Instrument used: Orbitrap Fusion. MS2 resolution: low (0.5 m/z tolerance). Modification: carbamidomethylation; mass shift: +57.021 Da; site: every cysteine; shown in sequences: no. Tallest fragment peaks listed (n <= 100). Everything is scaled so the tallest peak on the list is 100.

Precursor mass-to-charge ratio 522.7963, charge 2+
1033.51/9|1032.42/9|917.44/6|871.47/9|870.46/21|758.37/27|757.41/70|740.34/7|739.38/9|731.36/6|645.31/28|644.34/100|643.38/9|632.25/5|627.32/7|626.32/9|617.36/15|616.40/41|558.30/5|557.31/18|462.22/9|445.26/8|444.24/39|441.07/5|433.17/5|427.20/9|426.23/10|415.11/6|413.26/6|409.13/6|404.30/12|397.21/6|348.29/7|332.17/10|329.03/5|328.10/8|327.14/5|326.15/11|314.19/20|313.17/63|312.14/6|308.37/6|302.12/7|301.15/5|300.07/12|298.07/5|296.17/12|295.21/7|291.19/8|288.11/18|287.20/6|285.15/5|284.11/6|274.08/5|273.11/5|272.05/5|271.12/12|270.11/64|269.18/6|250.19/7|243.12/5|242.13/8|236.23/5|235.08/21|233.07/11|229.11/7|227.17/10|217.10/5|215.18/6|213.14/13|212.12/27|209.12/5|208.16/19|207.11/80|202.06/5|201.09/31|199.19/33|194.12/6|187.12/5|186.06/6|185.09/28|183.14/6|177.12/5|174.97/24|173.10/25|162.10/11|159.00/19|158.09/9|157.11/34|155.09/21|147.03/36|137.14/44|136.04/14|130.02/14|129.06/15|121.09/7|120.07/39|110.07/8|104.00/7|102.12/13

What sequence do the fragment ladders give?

Precursor m/z 522.7963, charge 2+, neutral mass 1043.578 Da.

We read the y series from the C-terminus, starting from water plus a proton (19.018):
y ion 155.09: +136.07 = residues left unassigned
y ion 212.12: +57.03 = G
y ion 313.17: +101.05 = T
y ion 444.24: +131.07 = M
y ion 557.31: +113.07 = L/I
y ion 644.34: +87.03 = S
y ion 757.41: +113.07 = L/I
y ion 870.46: +113.05 = L/I
Remainder from the last y ion to MH+: 174.13 = perhaps S + S

b ions: N-terminus first, starting mass one proton (1.007):
b2 174.97: +173.96 = perhaps S + S
b3 288.11: +113.14 = L/I

Sequence with mass gaps: [173.96 Da]LLSLMTG[136.07 Da]. Read L as L or I.

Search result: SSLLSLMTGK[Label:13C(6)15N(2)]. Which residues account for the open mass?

SS weighs 174.064, for the gap of 173.96.
K[Label:13C(6)15N(2)] weighs 136.109, for the gap of 136.07.
Whole peptide: calculated 1043.578 Da, measured 1043.578.

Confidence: 99%
Peak assignments: 644.34 (y6), 757.41 (y7), 270.11 (b3-H2O), 313.17 (y3), 137.14 (y1-H2O), 444.24 (y4), 147.03 (a2), 157.11 (b2-H2O), 645.31 (y6 M+1), 212.12 (y2), 758.37 (y7 M+1), 174.97 (b2), 870.46 (y8), 155.09 (y1), 288.11 (b3), 557.31 (y5), 296.17 (y3-NH3), 426.23 (y4-H2O), 626.32 (y6-H2O), 871.47 (y8 M+1), 739.38 (y7-H2O), 445.26 (y4 M+1), 104.00 (imm. M), 295.21 (y3-H2O), 194.12 (y2-H2O), 558.30 (y5 M+1)